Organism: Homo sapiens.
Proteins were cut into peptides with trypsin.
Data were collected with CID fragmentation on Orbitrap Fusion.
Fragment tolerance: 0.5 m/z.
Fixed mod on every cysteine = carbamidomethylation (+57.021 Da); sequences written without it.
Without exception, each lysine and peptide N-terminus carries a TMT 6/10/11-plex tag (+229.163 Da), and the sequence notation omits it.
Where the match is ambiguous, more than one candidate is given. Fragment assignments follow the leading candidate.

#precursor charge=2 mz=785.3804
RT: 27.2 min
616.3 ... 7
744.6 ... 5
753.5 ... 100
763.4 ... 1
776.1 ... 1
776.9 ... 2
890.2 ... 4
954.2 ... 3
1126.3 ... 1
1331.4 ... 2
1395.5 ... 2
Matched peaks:
954.2 y7+
616.3 b4+
763.4 b5+
1395.5 b10+
Top hit: TIGDM[Oxidation]FQNQDR
Conf.: 0.90
Other contenders: -
Chemical formula: C62[13C]4H105N18[15N]O23S
Error: +0.4 ppm
Cleavages seen: 3 of 10
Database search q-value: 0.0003
Source protein: Peptidyl-prolyl cis-trans isomerase FKBP10 (FKBP10, Q96AY3)
Location: 546-556
Species: Homo sapiens
Measured neutral mass: 1568.746 Da